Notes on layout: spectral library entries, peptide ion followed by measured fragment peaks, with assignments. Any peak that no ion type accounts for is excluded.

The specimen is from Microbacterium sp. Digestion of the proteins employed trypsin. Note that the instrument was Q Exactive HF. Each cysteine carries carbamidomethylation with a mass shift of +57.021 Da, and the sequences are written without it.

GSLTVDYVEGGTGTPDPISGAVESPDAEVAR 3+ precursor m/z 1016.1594
mass: 211.143 | h: 13 | annotation: PI internal
mass: 213.087 | h: 20 | annotation: PD internal
mass: 216.098 | h: 7 | annotation: GGT internal
mass: 229.119 | h: 6 | annotation: VE internal
mass: 240.134 | h: 6 | annotation: b3-H2O
mass: 246.157 | h: 6 | annotation: y2
mass: 298.177 | h: 12 | annotation: PIS internal
mass: 310.140 | h: 4 | annotation: PDP internal
mass: 341.181 | h: 8 | annotation: b4-H2O
mass: 345.224 | h: 16 | annotation: y3
mass: 359.192 | h: 13 | annotation: b4
mass: 378.168 | h: 4 | annotation: VDY internal
mass: 423.222 | h: 12 | annotation: PDPI internal
mass: 426.233 | h: 5 | annotation: PISGA internal
mass: 440.249 | h: 14 | annotation: b5-H2O
mass: 458.262 | h: 5 | annotation: b5
mass: 545.306 | h: 29 | annotation: y5
mass: 573.286 | h: 6 | annotation: b6
mass: 718.340 | h: 7 | annotation: b7-H2O
mass: 736.358 | h: 6 | annotation: b7
mass: 757.382 | h: 69 | annotation: y7
mass: 817.403 | h: 4 | annotation: b8-H2O
mass: 844.416 | h: 71 | annotation: y8
mass: 955.445 | h: 13 | annotation: y9-H2O
mass: 973.456 | h: 100 | annotation: y9
mass: 1072.527 | h: 45 | annotation: y10
mass: 1143.565 | h: 14 | annotation: y11
mass: 1200.586 | h: 39 | annotation: y12
mass: 1287.622 | h: 54 | annotation: y13
mass: 1497.759 | h: 15 | annotation: y15
ID confidence: 99%

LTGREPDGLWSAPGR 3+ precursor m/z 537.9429
mass: 141.103 | h: 5 | annotation: AP-CO internal
mass: 158.092 | h: 3 | annotation: y1-NH3
mass: 159.092 | h: 100 | annotation: Imm-W
mass: 169.098 | h: 4 | annotation: AP internal
mass: 175.119 | h: 30 | annotation: y1
mass: 187.144 | h: 11 | annotation: a2
mass: 226.118 | h: 9 | annotation: APG internal
mass: 312.168 | h: 14 | annotation: y3-NH3
mass: 329.192 | h: 30 | annotation: y3
mass: 383.204 | h: 12 | annotation: y4-NH3
mass: 400.230 | h: 62 | annotation: y4
mass: 487.262 | h: 74 | annotation: y5
mass: 673.341 | h: 38 | annotation: y6
mass: 769.387 | h: 12 | annotation: b7
mass: 826.406 | h: 31 | annotation: b8
mass: 911.489 | h: 20 | annotation: a9
mass: 939.488 | h: 32 | annotation: b9
ID confidence: 90%

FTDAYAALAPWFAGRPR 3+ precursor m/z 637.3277
mass: 136.075 | h: 88 | annotation: Imm-Y
mass: 143.081 | h: 7 | annotation: AA internal
mass: 157.133 | h: 16 | annotation: AL-CO internal
mass: 159.091 | h: 15 | annotation: Imm-W
mass: 175.119 | h: 22 | annotation: y1
mass: 185.128 | h: 21 | annotation: AL internal
mass: 207.113 | h: 20 | annotation: AY-CO internal
mass: 217.082 | h: 23 | annotation: TD internal
mass: 221.128 | h: 100 | annotation: a2
mass: 231.112 | h: 29 | annotation: b2-H2O
mass: 235.107 | h: 27 | annotation: AY internal
mass: 249.123 | h: 27 | annotation: b2
mass: 255.145 | h: 7 | annotation: y2-NH3
mass: 272.171 | h: 33 | annotation: y2
mass: 284.139 | h: 13 | annotation: PW internal
mass: 288.118 | h: 25 | annotation: TDA internal
mass: 306.144 | h: 33 | annotation: AYA internal
mass: 346.139 | h: 37 | annotation: b3-H2O
mass: 350.134 | h: 16 | annotation: DAY internal
mass: 364.150 | h: 45 | annotation: b3
mass: 377.179 | h: 7 | annotation: AYAA internal
mass: 407.195 | h: 7 | annotation: a4
mass: 421.170 | h: 15 | annotation: DAYA internal
mass: 435.188 | h: 7 | annotation: b4
mass: 556.328 | h: 8 | annotation: y5
mass: 831.436 | h: 7 | annotation: y15++
mass: 969.506 | h: 32 | annotation: y8-NH3
mass: 986.533 | h: 51 | annotation: y8
mass: 1057.555 | h: 8 | annotation: y9
ID confidence: 99%